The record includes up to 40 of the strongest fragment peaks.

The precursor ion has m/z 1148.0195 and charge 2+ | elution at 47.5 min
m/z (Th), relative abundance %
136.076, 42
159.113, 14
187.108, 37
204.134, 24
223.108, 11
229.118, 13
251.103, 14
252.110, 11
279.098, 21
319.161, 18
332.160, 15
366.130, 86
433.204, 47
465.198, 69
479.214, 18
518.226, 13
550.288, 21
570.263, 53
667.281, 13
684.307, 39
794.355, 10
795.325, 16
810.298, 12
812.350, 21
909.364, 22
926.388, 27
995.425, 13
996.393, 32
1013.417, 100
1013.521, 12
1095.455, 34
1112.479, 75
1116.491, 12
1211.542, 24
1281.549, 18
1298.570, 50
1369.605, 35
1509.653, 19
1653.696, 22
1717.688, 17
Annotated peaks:
136.076  Imm-Y
159.113  a2
187.108  b2
204.134  y2
223.108  int. SY-CO
229.118  int. DL
251.103  int. SY
252.110  int. NH
279.098  int. YD
319.161  y3
332.160  b3-H2O
366.130  int. SYD
433.204  y4
465.198  b4
479.214  int. SYDL
570.263  y5
667.281  y6-NH3
684.307  y6
794.355  y7-H2O
926.388  b9
995.425  y9-H2O
Proposed peptides:
- VSYDLGSGM(ox)ASVVSNQNHNDGK	90%
Mods: oxidation on M9; Calculated mass: 2294.0233 Da; Precursor error: +0.5 ppm; Bonds covered: 8 of 21; Protein's organism: Homo sapiens; Neutral mass: 2294.024 Da; Order taken from the database: V1-S2, Y3-D4, L5-M9, A10-Q16, G21-K22

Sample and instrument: The sample is from Homo sapiens. Experimental condition: clinical group: histologically normal; time: fetal; material: placenta; extract: basic reversed-phase peptide fractionation; method: basic reversed-phase fractionation, LTQ Orbitrap Elite; fraction: 22. Proteins were subjected to digestion with trypsin. Fragmentation was carried out by HCD.